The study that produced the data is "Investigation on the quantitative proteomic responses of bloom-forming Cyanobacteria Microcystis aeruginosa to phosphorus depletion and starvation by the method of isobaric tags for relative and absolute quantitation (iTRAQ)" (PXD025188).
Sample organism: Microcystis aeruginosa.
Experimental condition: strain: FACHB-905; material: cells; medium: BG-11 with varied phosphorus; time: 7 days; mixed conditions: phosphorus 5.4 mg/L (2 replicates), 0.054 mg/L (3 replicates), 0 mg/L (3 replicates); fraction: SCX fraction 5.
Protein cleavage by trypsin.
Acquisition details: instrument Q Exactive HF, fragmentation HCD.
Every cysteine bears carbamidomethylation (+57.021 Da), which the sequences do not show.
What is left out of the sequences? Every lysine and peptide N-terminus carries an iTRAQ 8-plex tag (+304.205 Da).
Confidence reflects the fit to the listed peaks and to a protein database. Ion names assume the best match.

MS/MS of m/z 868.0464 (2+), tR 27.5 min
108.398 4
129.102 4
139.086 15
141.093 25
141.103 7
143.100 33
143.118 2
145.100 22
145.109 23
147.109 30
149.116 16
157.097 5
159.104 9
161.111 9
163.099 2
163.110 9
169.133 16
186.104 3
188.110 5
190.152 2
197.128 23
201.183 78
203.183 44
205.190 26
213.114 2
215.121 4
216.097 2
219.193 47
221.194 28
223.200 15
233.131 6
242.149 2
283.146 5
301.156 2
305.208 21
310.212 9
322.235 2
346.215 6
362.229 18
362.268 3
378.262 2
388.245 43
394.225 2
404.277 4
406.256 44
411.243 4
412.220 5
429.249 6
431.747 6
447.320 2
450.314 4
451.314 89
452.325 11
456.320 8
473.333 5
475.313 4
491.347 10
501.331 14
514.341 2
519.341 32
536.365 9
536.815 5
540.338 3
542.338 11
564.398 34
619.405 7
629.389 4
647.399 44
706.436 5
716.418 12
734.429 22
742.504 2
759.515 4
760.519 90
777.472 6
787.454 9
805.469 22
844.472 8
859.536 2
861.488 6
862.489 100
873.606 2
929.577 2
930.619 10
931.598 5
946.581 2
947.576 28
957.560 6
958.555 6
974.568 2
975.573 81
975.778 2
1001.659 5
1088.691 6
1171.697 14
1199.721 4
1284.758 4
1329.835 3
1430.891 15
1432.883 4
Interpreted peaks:
- y1, 451.314
- y2, 564.398
- y4, 760.519
- y5, 873.606
- y6, 930.619
- y7, 1001.659
- y7++, 501.331
- y8, 1088.691
- y10, 1329.835
- b1, 406.256
- b2, 519.341
- b3, 647.399
- b4, 734.429
- b5, 805.469
- b6, 862.489
- b7, 975.573
- b9, 1171.697
- y4-H2O, 742.504
- y9-NH3, 1199.721
- b3-H2O, 629.389
- b4-H2O, 716.418
- b5-H2O, 787.454
- b6-H2O, 844.472
- b7-H2O, 957.560
- b7-NH3, 958.555
- a1, 378.262
- a2, 491.347
- a3, 619.405
- a4, 706.436
- a5, 777.472
- a7, 947.576
- precursor-NH3++, 859.536
- internal PV-CO, 169.133
- internal PV, 197.128
- internal QS, 216.097
- internal LQ, 242.149
- internal IPV, 310.212
- whole tag, 305.208
Proposed peptide: TLQSAGIPVIK, 0.99
Mods: only the fixed ones | Calculated monoisotopic mass: 1734.0865 Da | Matched intensity: 54% | Cleavages seen: 9 of 10 | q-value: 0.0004 | Taxon: Microcystis aeruginosa | Measured neutral mass: 1734.078 Da